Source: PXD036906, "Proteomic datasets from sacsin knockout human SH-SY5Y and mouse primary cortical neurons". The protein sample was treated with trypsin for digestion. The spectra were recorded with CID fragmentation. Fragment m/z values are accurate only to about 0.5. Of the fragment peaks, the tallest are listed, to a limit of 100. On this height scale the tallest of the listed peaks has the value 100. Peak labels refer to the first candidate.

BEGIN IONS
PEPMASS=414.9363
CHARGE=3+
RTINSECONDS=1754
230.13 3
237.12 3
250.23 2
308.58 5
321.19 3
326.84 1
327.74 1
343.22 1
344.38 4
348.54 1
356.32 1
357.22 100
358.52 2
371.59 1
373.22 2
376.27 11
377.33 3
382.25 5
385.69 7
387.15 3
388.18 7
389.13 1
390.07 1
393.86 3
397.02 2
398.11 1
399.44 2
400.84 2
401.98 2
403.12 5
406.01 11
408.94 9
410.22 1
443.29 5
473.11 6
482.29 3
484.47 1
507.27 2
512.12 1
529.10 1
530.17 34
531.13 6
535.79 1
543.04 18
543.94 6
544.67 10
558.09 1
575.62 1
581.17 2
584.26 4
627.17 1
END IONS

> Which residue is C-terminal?
K, that is, lysine.

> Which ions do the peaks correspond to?
376.27 y1+
473.11 y2+
530.17 y3+
357.22 b4++
385.69 b5++
408.94 prec-H2O+++
377.33 y1+ 13C
531.13 y3+ 13C

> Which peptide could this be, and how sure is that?
(+229.16)-IRVDGPK(+229.16) [95%]

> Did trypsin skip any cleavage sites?
Missed cleavage count: 1; located after R2.